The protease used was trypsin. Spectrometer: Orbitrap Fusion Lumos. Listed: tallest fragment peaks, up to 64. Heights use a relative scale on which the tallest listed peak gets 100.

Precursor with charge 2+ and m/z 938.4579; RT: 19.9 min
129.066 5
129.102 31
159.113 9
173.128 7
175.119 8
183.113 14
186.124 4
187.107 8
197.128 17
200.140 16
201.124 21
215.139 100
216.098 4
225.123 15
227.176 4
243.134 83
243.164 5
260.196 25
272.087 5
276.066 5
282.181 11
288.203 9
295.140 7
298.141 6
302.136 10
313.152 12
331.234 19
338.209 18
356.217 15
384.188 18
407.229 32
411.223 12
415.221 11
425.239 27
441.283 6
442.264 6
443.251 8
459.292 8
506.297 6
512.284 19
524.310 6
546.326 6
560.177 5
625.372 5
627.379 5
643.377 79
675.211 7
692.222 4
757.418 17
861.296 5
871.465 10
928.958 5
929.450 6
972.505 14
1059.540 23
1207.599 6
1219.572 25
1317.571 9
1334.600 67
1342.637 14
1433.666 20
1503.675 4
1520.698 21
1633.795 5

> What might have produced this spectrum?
{"EILSVDC[Carbamidomethyl]STNNPSQAKL": "99%"}

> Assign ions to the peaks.
215.139: a2
243.134: b2
643.377: y6
1334.600: y12
425.239: b4-H2O
260.196: y2
1219.572: y11
1059.540: y10
1520.698: y14
201.124: internal-LS
1433.666: y13
331.234: y3
512.284: internal-PSQAK
384.188: internal-PSQA
338.209: b3-H2O
757.418: y7
200.140: internal-AK
225.123: b2-H2O
356.217: b3
183.113: internal-LS-H2O
972.505: y9
313.152: internal-PSQ
415.221: internal-LSVD
302.136: internal-SVD
871.465: y8
159.113: internal-SV-CO
1317.571: y12-NH3
187.107: internal-SV
443.251: b4
459.292: y4
295.140: internal-PSQ-H2O
173.128: internal-LS-CO
929.450: prec-H2O++
442.264: y4-NH3
546.326: y5
441.283: y4-H2O
524.310: b5-H2O
1633.795: y15
625.372: y6-H2O
276.066: internal-DC[Carbamidomethyl]
216.098: internal-TN
227.176: internal-IL
1503.675: y14-NH3

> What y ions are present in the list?
y2, y3, y4, y5, y6, y7, y8, y9, y10, y11, y12, y13, y14 and y15.

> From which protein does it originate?
Clusterin (CLU, P10909), residues 307 to 323.

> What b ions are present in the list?
b2, b3 and b4.

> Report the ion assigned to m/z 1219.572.
Ion y11 is the peak at m/z 1219.572: the last 11 residues (CSTNNPSQAKL), charge 1+.